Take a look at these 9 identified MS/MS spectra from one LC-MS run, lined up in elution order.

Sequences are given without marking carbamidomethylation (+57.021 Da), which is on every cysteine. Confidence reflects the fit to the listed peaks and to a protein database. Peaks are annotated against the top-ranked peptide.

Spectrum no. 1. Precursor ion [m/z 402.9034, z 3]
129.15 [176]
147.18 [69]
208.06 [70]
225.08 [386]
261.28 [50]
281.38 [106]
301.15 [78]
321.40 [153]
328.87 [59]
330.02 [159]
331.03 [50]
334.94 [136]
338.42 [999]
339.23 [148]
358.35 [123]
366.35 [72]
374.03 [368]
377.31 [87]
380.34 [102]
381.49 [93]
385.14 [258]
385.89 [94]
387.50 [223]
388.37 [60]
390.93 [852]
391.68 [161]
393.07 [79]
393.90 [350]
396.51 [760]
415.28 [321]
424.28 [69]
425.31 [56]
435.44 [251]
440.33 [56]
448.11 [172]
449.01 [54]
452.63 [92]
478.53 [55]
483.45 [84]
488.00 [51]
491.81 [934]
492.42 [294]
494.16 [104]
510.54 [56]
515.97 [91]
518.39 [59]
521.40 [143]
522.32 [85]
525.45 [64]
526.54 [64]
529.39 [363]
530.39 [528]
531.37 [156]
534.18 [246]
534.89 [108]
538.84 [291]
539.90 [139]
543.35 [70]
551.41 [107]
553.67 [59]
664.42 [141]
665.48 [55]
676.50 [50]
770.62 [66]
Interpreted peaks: y1 +K 147.18 | y2 +N 261.28 | y3 +P 358.35 | y4 +G 415.28 | y5 +K 543.35 | y6(2+) +I 328.87 | y7 +N 770.62 | y7(2+) 385.89 | y8(2+) +V 435.44 | y9(2+) +L 491.81 | y10(3+) +H 374.03 | b2 +SH 225.08 | b3 +L 338.42 | b5 +VN 551.41 | b6 +I 664.42 | y1-H2O 129.15 | b6 13C 665.48
Best match: SHLVNIKGPNK
Assignment confidence: almost certain
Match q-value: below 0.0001

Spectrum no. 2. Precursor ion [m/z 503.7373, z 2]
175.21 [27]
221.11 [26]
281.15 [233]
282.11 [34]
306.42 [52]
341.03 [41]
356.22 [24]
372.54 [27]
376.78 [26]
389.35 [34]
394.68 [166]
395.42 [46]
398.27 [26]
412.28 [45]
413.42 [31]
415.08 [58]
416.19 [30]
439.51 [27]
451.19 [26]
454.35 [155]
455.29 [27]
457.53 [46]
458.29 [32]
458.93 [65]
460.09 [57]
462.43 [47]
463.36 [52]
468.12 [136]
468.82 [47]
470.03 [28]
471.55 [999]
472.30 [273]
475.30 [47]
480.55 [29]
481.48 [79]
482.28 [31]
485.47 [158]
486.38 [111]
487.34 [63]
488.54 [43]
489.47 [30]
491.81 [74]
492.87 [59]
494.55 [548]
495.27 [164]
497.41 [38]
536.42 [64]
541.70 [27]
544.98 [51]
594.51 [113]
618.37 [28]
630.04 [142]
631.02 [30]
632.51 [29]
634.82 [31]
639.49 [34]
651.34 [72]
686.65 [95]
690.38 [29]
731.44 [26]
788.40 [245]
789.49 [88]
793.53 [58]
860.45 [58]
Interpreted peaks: y3 +LEK 389.35 | y4 +F 536.42 | y5 +D 651.34 | y6 +H 788.40 | y6(2+) 394.68 | y7(2+) +M(ox) 468.12 | b3 +AM(ox)H 356.22 | b4 +D 471.55 | b5 +F 618.37 | b6 +L 731.44 | b7 +E 860.45 | parent-H2O(2+) 494.55 | y6 13C 789.49
Best match: AM(ox)HDFLEK
Assignment confidence: almost certain
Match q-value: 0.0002

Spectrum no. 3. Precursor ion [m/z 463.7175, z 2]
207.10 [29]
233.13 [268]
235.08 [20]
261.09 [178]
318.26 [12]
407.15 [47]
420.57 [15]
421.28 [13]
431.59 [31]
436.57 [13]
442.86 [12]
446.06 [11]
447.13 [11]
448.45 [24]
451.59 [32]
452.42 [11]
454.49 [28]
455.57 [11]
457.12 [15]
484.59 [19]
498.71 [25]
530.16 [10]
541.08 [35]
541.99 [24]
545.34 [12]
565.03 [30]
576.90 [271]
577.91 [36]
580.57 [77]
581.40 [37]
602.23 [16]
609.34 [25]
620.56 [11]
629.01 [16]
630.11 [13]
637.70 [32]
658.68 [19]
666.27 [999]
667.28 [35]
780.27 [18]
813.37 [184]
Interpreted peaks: y5 609.34 | y6 +G 666.27 | y7 +F 813.37 | y7(2+) 407.15 | b2 +IF 261.09 | a2 233.13 | y6 13C 667.28
Best match: IFGEM(ox)ADK
Assignment confidence: almost certain
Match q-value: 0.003

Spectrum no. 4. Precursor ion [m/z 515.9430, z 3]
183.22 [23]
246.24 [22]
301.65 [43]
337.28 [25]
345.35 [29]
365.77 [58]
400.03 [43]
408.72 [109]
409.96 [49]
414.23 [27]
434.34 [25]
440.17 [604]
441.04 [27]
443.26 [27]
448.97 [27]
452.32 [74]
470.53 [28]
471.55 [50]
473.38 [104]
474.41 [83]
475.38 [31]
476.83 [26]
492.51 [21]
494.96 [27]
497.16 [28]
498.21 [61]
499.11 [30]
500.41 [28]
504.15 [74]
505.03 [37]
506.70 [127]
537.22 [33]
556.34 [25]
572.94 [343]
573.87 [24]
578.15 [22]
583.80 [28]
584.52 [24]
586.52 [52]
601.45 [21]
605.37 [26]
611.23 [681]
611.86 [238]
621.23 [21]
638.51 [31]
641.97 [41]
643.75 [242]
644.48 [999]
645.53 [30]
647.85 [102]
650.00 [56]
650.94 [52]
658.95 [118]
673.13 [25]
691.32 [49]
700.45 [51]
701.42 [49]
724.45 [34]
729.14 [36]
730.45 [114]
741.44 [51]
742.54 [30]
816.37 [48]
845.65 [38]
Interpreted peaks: y2 +VK 246.24 | y3 +V 345.35 | y5 +IQ 586.52 | y7 +SG 730.45 | y8 +D 845.65 | y12(2+) 658.95 | b7(2+) 408.72 | b8(2+) +S 452.32 | b13(2+) 700.45 | y4 or b4 473.38
Best match: TQKDDLDSGIQVVK
Assignment confidence: almost certain
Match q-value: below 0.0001

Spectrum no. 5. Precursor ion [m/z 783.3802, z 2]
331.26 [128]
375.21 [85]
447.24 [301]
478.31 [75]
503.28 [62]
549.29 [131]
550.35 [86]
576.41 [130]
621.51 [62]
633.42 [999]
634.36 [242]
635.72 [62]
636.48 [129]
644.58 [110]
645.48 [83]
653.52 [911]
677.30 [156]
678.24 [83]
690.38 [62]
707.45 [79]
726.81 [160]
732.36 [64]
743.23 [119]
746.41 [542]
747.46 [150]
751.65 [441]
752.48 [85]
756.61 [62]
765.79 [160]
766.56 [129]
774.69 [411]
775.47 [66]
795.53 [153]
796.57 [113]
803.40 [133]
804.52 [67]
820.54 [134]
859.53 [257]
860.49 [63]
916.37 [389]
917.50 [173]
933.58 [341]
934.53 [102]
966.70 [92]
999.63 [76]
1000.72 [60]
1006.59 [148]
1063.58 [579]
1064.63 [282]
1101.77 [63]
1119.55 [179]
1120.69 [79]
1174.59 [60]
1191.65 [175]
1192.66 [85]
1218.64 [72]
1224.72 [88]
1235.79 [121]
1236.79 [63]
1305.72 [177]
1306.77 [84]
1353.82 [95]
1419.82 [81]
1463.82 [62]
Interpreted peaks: y4 447.24 | y5 +E 576.41 | y6 +G 633.42 | y7 +L 746.41 | y8 +I 859.53 | y9 +M(ox) 1006.59 | y10 +G 1063.58 | y11 +Q 1191.65 | y12 +N 1305.72 | y12(2+) 653.52 | b3 +LFN 375.21 | b4 +Q 503.28 | b6 +GM(ox) 707.45 | b7 +I 820.54 | b8 +L 933.58 | b10 +GE 1119.55 | b13 +GNE 1419.82 | y11-NH3 1174.59 | b6-NH3 690.38 | b7-NH3 803.40 | parent-H2O(2+) 774.69 | y6 13C 634.36 | y7 13C 747.46 | b7-NH3 13C 804.52 | y8 13C 860.49 | b8 13C 934.53 | y10 13C 1064.63 | b10 13C 1120.69 | y11 13C 1192.66 | y12 13C 1306.77
Best match: LFNQGM(ox)ILGEGNEK
Assignment confidence: highly likely
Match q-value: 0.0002

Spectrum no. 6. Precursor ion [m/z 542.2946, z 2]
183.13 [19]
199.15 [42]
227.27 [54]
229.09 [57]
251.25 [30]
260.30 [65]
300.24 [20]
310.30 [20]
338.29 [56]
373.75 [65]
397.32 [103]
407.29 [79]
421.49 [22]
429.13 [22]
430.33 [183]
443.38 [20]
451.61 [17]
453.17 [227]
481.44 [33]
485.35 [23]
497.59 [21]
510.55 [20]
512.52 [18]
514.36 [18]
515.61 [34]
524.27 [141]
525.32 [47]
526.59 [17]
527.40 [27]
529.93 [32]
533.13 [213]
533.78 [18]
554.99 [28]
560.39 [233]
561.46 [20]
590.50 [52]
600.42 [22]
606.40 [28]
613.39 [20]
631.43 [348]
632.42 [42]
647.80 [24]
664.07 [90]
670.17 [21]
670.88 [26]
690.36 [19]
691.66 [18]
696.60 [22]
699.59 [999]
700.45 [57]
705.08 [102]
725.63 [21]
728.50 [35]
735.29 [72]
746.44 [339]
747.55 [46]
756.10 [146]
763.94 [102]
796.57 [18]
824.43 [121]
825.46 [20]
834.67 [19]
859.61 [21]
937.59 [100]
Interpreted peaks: y2 +IK 260.30 | y3 +H 397.32 | y4 +Y 560.39 | y5 +A 631.43 | y6 +D 746.44 | y6(2+) 373.75 | y7 +L 859.61 | y7(2+) 430.33 | b3 +(pyro)-QLL 338.29 | b4 +D 453.17 | b5 +A 524.27 | b7 +YH 824.43 | b8 +I 937.59 | y5-H2O 613.39 | y6-H2O 728.50 | a3 310.30 | parent-H2O(2+) 533.13 | b5 13C 525.32 | y4 13C 561.46 | y5 13C 632.42 | y6 13C 747.55 | b7 13C 825.46
Best match: (pyro)-QLLDAYHIK
Assignment confidence: almost certain
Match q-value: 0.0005

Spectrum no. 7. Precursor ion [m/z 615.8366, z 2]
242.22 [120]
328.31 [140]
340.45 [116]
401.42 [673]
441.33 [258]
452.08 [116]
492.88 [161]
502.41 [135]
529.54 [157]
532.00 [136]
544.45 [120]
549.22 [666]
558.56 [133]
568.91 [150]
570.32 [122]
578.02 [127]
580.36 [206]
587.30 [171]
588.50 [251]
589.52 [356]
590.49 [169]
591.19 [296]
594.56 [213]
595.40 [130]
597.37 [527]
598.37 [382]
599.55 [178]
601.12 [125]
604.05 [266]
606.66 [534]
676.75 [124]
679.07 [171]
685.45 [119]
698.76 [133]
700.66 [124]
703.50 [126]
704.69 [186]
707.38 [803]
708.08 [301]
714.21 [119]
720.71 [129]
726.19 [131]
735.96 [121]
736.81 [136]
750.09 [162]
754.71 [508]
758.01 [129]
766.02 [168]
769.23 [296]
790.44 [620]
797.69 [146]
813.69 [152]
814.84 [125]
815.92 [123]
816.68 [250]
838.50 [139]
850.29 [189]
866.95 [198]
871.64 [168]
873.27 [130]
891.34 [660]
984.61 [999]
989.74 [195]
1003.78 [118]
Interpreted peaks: y7 790.44 | y8 +T 891.34 | b3 +III 340.45 | b4 +T 441.33 | b6 +PM(ox) 685.45 | b8 +EG 871.64 | b9 +L 984.61 | parent-H2O(2+) 606.66
Best match: IIITPM(ox)EGLLD
Assignment confidence: almost certain
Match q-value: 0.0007

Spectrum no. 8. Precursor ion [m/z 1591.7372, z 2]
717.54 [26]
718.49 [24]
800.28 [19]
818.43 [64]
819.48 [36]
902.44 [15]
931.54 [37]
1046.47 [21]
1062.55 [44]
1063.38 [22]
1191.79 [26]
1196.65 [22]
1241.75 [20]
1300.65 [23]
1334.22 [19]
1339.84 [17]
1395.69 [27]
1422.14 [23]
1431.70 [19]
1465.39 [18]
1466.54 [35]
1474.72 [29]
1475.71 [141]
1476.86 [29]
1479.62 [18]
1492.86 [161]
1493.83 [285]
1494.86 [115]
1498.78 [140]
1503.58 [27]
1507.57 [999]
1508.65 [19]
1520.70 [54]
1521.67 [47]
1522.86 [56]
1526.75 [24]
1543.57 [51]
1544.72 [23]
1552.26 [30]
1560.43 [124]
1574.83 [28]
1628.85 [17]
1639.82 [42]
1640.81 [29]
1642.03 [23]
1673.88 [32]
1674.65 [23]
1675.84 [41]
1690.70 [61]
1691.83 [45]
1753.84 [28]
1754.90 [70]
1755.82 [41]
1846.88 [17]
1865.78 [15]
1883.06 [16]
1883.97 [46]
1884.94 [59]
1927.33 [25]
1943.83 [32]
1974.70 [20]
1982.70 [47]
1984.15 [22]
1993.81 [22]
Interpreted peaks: y8 818.43 | y9 +I 931.54 | y10 +M 1062.55 | y13 +GFE 1395.69 | y14 +P 1492.86 | y15 +F 1639.82 | y16 +N 1753.84 | b13 1300.65 | b15 +EN 1543.57 | b16 +F 1690.70 | y14-H2O 1474.72 | y14-NH3 1475.71 | b15-NH3 1526.75 | y8 13C 819.48 | y10 13C 1063.38 | y14-NH3 13C 1476.86 | b15 13C 1544.72 | y15 13C 1640.81 | b16 13C 1691.83
Best match: GIPGGQM(ox)ANTEEVENFPGFEMITGPDLSTK
Assignment confidence: highly likely
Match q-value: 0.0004

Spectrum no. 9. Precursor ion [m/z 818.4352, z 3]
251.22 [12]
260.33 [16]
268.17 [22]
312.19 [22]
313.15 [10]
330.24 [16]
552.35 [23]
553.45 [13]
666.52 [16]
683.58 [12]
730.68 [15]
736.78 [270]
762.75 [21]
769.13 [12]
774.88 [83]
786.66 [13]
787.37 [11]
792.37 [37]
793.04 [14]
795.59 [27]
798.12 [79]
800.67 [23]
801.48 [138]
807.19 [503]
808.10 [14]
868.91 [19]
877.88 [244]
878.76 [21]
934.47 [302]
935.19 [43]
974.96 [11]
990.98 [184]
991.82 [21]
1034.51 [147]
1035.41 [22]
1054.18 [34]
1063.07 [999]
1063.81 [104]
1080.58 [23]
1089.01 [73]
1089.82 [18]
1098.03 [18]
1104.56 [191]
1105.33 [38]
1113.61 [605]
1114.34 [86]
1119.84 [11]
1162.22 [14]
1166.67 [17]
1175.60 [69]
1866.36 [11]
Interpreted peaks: y12(2+) 762.75 | y14(2+) +ET 877.88 | y15(2+) +I 934.47 | y16(2+) +L 990.98 | y17(2+) +S 1034.51 | y18(2+) +G 1063.07 | b14(2+) 798.12 | b3-H2O 312.19 | a8 801.48 | y19-H2O(3+) or y19-NH3(3+) 736.78 | y20-NH3(3+) or y20-H2O(3+) 774.88 | y19-NH3(2+) or y19-H2O(2+) 1104.56
Best match: NNTGSLIETYQIFLNKLEDLK
Assignment confidence: highly likely
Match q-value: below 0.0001

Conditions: Sample: Staphylococcus aureus subsp. aureus str. Newman. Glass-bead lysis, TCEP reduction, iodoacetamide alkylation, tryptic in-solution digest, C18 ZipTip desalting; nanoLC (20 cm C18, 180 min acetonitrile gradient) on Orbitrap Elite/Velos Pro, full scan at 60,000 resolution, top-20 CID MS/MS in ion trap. Recorded for this sample: strain: Newman; material: cells; medium: chemically defined medium without methionine; treatment: methionine addition after methionine deprivation; dose: 10 mM methionine; time: 60 min after methionine addition; method: Orbitrap Elite, label-free. Proteins were proteolysed with trypsin. Fragmented by CID. Fragment masses are of low resolution, good to about 0.5 m/z.